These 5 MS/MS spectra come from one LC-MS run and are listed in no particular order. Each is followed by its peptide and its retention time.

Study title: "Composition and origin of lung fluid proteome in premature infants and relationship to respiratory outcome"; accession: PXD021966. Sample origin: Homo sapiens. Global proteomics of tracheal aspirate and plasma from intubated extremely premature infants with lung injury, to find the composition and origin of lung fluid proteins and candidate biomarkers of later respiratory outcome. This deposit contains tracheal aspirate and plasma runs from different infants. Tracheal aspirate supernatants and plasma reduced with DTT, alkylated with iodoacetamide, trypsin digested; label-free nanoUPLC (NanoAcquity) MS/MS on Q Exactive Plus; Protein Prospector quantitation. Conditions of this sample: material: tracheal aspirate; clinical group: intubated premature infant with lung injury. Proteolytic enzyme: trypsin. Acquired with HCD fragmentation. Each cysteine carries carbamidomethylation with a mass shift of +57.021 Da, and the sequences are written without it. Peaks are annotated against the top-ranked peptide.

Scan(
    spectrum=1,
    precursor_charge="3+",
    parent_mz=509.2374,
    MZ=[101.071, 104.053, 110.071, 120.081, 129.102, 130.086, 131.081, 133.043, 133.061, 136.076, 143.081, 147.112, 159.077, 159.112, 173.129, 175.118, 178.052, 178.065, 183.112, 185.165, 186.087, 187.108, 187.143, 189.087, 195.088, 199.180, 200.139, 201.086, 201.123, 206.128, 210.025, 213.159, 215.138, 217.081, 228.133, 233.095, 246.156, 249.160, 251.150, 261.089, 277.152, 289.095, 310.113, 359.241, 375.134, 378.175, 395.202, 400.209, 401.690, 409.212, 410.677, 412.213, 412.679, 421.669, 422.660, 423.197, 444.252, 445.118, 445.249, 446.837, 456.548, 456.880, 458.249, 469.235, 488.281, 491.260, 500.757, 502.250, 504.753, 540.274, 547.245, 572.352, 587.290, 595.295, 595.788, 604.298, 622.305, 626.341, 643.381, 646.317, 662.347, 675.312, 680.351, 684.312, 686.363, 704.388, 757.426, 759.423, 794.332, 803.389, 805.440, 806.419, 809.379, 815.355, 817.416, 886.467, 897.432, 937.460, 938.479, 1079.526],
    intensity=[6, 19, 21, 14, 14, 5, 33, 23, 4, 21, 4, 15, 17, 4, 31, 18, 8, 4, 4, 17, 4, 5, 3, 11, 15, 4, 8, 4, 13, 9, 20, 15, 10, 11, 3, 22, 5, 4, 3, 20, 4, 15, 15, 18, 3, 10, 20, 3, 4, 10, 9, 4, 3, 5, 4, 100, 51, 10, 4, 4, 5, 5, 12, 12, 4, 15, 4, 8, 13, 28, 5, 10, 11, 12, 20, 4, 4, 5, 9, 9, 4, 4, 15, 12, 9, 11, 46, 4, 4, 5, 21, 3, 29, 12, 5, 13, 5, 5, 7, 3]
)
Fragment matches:
m/z 101.071: Imm-Q
m/z 110.071: Imm-H
m/z 131.081: a2
m/z 133.043: Imm-C(cam)
m/z 159.077: b2
m/z 175.118: y1
m/z 186.087: int AGG
m/z 412.213: y6²⁺
m/z 423.197: int GHVE
m/z 456.548: y12³⁺
m/z 456.880: y12³⁺+i
m/z 458.249: y3
m/z 469.235: y8²⁺
m/z 504.753: y9²⁺
m/z 540.274: y10²⁺
m/z 587.290: y4
m/z 595.295: y11-H2O²⁺
m/z 595.788: y11-NH3²⁺
m/z 604.298: y11²⁺
m/z 675.312: y12-H2O²⁺
m/z 684.312: y12²⁺
m/z 686.363: y5
m/z 937.460: y8
m/z 1079.526: y10
Candidate sequences:
#1 SACQAAGGHVEPWR: 0.99
RT (min): 37.7

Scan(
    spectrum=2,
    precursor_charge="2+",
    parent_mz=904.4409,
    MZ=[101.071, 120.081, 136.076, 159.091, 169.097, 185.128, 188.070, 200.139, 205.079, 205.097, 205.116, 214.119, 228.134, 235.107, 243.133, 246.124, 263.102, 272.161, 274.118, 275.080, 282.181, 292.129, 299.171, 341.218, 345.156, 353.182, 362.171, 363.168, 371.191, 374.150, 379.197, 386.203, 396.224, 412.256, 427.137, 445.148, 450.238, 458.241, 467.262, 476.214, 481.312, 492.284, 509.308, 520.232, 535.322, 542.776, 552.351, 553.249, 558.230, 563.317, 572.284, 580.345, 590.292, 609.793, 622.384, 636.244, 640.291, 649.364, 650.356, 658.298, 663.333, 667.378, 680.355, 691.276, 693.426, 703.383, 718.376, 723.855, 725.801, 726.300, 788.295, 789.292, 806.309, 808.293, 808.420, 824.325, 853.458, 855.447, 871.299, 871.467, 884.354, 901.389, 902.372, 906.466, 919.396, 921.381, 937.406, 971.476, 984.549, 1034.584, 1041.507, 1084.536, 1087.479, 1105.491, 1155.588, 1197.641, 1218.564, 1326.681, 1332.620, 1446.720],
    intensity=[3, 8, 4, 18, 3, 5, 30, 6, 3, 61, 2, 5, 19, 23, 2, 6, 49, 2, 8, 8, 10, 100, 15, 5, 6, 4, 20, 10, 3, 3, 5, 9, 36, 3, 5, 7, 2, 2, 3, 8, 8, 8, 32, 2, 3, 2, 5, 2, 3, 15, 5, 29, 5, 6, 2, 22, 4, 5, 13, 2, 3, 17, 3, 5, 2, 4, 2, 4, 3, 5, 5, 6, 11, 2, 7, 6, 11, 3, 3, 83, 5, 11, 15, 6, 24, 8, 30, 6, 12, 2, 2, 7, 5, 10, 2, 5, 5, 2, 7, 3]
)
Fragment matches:
m/z 120.081: Imm-F
m/z 159.091: Imm-W
m/z 169.097: int PA
m/z 185.128: int AL
m/z 200.139: int LN-CO
m/z 205.097: y1
m/z 214.119: int VN
m/z 228.134: int LN
m/z 235.107: a2
m/z 263.102: b2
m/z 272.161: int LAS
m/z 274.118: y2-H2O
m/z 275.080: int NC
m/z 282.181: int LPA
m/z 292.129: y2
m/z 299.171: int ALN
m/z 341.218: int LNL
m/z 345.156: y3-H2O
m/z 362.171: b3
m/z 363.168: y3
m/z 374.150: int VNC
m/z 386.203: int NLAS
m/z 396.224: int PALN
m/z 412.256: int ALNL
m/z 458.241: y4-H2O
m/z 476.214: b4
m/z 509.308: int PALNL
m/z 572.284: y5-H2O
m/z 580.345: int PALNLA
m/z 590.292: y5
m/z 636.244: b5
m/z 703.383: y6
m/z 806.309: b7-H2O
m/z 824.325: b7
m/z 853.458: y8-H2O
m/z 871.467: y8
m/z 919.396: b8-H2O
m/z 937.406: b8
m/z 984.549: y9
m/z 1087.479: b10-H2O
m/z 1105.491: b10
m/z 1332.620: b12
Candidate sequences:
#1 DFVNCSTLPALNLASW: 0.99
RT (min): 102.8

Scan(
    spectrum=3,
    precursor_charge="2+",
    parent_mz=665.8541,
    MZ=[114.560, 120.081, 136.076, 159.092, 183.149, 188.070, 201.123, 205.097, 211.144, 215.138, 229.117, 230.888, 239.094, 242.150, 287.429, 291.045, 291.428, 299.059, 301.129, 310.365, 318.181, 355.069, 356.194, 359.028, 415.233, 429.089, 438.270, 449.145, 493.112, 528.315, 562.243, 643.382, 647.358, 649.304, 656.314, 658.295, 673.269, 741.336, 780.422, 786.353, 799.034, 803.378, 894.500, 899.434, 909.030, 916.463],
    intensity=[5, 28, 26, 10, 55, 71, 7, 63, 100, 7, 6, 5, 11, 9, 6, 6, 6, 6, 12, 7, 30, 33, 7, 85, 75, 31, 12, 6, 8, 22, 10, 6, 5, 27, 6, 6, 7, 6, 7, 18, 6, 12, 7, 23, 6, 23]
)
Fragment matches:
m/z 120.081: Imm-F
m/z 159.092: Imm-W
m/z 205.097: y1
m/z 242.150: b2
m/z 318.181: y2
m/z 356.194: b3
m/z 415.233: y3
m/z 528.315: y4
m/z 562.243: int NWNF
m/z 656.314: b5
m/z 786.353: b6-NH3
m/z 803.378: b6
m/z 899.434: b7-NH3
m/z 916.463: b7
Candidate sequences:
#1 LQNWNFLPLW: 0.99
RT (min): 102.9

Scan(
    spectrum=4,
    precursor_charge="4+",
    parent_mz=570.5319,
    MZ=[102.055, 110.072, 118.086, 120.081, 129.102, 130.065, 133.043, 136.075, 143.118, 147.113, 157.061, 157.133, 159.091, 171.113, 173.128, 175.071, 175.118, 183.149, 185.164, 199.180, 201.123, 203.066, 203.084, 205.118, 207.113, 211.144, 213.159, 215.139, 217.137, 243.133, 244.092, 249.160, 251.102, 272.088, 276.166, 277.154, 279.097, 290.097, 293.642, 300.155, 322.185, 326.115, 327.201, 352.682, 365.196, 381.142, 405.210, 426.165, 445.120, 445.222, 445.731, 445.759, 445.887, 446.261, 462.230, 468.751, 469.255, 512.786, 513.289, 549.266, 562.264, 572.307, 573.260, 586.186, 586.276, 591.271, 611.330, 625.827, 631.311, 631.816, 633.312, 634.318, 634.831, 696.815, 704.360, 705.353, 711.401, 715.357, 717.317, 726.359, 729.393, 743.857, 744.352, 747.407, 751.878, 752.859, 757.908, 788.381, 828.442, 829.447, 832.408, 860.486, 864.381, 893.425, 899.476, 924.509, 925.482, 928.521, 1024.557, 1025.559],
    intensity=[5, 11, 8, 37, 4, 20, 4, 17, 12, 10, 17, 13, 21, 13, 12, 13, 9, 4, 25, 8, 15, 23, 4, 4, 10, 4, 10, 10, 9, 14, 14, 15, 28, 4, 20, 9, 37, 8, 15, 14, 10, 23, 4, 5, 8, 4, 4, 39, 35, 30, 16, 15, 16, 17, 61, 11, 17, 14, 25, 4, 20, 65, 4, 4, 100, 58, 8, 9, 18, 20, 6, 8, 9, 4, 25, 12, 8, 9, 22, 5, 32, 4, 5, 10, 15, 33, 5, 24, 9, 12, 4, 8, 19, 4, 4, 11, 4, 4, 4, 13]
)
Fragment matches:
m/z 102.055: Imm-E
m/z 110.072: Imm-H
m/z 157.133: a2
m/z 159.091: Imm-W
m/z 175.118: y1
m/z 276.166: y2
m/z 300.155: int LEG
m/z 322.185: b3
m/z 352.682: y6²⁺
m/z 405.210: y3
m/z 462.230: y4
m/z 573.260: y5-H2O
m/z 591.271: y5
m/z 631.311: b11²⁺
m/z 631.816: b11²⁺+i
m/z 704.360: y6
m/z 743.857: b13-H2O²⁺
m/z 744.352: b13-NH3²⁺
m/z 752.859: b13²⁺
m/z 788.381: b14²⁺
m/z 832.408: y8
Candidate sequences:
#1 ALHKPENQDIDWGALEGETR: 0.99
RT (min): 56.2

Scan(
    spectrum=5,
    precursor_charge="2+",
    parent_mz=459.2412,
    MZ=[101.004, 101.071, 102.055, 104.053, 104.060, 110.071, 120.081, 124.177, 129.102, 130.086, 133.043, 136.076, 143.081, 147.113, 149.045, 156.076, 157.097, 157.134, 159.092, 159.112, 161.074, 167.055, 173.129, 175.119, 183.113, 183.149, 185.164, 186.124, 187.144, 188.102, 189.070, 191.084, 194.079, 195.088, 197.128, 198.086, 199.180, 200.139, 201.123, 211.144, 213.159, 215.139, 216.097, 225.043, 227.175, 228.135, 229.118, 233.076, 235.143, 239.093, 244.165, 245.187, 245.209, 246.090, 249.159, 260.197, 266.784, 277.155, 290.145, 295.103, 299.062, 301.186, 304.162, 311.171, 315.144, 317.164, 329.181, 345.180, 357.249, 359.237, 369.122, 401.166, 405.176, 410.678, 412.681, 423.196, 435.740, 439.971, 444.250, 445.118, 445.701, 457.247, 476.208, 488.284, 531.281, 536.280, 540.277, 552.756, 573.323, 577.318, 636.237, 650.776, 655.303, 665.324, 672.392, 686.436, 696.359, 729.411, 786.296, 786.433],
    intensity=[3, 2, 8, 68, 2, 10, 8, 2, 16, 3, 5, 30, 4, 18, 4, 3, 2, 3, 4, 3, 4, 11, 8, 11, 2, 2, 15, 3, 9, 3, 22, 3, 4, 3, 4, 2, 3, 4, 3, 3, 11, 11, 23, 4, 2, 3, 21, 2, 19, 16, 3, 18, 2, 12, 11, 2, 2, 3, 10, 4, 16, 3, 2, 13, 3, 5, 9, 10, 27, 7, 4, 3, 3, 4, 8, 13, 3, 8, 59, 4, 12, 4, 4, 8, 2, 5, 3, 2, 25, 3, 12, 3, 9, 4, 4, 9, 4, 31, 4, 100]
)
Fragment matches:
m/z 102.055: Imm-E
m/z 104.053: Imm-M
m/z 129.102: y1-H2O
m/z 130.086: y1-NH3
m/z 147.113: y1
m/z 161.074: a2
m/z 189.070: b2
m/z 246.090: b3
m/z 260.197: y2
m/z 357.249: y3
m/z 573.323: y5
m/z 672.392: y6
m/z 729.411: y7
m/z 786.433: y8
Candidate sequences:
#1 MGGVSEPLK: 0.99
RT (min): 37.5